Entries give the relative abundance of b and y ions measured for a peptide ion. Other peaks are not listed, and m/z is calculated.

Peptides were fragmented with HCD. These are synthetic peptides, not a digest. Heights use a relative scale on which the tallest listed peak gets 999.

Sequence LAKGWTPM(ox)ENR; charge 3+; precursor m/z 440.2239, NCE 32
175.119	739	y1
185.128	159	b2
289.162	720	y2
329.190	87	b6++
331.650	999	y5++
370.245	91	b4
418.204	398	y3
475.213	47	y7++
556.324	52	b5
565.240	405	y4
567.772	128	y9++
603.290	166	y10++
657.372	212	b6
662.293	700	y5
1006.441	82	y8

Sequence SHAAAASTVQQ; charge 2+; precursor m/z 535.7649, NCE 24
147.076	999	y1
225.098	42	b2
275.135	745	y2
296.135	39	b3
349.167	81	b8++
367.172	50	b4
374.203	53	y3
398.701	207	b9++
438.210	85	b5
462.730	79	b10++
475.251	42	y4
509.247	331	b6
562.283	53	y5
596.279	179	b7
697.326	260	b8
704.357	38	y7
796.395	591	b9
924.453	799	b10

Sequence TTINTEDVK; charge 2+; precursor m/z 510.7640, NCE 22
147.113	53	y1
203.103	639	b2
246.181	198	y2
316.187	41	b3
361.208	26	y3
409.716	189	y7++
430.230	37	b4
460.240	91	y8++
490.251	49	y4
531.277	11	b5
591.298	121	y5
660.320	7	b6
705.341	598	y6
775.347	72	b7
818.425	999	y7
874.415	9	b8
919.473	68	y8

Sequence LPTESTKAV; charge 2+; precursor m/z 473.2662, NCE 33
118.086	80	y1
189.123	150	y2
211.144	132	b2
312.192	24	b3
317.218	108	y3
368.198	16	y7++
414.727	17	b8++
416.724	999	y8++
418.266	71	y4
441.234	20	b4
505.298	202	y5
634.341	255	y6
735.388	509	y7
757.409	26	b7
828.446	13	b8
832.441	177	y8